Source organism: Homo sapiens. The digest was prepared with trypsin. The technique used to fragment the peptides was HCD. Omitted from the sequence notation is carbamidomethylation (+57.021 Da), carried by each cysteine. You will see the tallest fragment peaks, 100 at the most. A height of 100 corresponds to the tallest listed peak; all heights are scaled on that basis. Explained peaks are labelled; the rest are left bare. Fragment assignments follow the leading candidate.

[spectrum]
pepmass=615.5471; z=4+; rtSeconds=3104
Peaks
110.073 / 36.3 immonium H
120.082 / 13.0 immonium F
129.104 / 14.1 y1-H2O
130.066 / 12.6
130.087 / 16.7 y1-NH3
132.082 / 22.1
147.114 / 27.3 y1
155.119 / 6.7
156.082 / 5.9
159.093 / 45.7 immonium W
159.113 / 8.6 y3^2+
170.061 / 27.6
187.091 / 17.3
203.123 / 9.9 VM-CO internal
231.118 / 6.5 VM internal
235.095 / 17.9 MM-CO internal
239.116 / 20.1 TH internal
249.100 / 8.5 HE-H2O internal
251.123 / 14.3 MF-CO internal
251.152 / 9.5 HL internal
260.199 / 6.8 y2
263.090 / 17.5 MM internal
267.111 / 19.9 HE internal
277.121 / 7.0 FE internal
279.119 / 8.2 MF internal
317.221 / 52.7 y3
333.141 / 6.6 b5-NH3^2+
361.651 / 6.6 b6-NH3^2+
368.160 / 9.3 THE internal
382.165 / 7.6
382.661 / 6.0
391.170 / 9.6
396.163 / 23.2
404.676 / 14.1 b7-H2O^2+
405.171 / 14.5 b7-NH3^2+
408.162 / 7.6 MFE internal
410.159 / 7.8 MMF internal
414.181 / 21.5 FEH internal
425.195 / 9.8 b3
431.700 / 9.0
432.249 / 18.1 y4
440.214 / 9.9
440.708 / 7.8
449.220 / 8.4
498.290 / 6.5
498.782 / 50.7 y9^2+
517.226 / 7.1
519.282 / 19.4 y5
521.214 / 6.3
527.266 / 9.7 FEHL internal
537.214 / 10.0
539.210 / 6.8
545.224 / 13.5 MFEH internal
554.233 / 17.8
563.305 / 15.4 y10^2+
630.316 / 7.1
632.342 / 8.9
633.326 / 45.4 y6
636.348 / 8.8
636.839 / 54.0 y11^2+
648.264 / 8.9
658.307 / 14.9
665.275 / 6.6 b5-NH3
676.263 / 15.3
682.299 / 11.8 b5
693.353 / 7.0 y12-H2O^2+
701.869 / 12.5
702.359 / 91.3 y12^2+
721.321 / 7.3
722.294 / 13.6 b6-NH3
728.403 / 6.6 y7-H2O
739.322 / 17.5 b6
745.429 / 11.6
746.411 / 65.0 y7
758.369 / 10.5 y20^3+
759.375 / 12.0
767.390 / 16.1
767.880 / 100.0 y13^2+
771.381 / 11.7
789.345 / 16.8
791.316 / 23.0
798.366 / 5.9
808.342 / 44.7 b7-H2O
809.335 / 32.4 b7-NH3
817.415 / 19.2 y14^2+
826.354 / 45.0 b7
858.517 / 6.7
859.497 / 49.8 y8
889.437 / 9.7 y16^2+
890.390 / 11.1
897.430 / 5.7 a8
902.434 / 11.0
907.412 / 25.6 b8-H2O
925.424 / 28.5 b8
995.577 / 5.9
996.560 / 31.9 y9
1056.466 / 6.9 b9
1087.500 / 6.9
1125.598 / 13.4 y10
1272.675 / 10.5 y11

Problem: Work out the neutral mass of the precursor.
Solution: 2458.159 Da = 4 × (m/z − 1.00728).

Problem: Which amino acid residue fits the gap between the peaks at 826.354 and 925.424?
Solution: The residue matching the gap of 99.070 is valine (V), residue mass 99.068.

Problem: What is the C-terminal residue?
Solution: K (lysine).

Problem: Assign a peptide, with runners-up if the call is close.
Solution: {"WTHEQGSVMMFEHLINSN(deam)GIK": "very high"}

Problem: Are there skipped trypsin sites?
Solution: None.

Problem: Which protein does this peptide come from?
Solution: Deoxynucleoside triphosphate triphosphohydrolase SAMHD1 (SAMHD1, Q9Y3Z3), residues 231 to 251.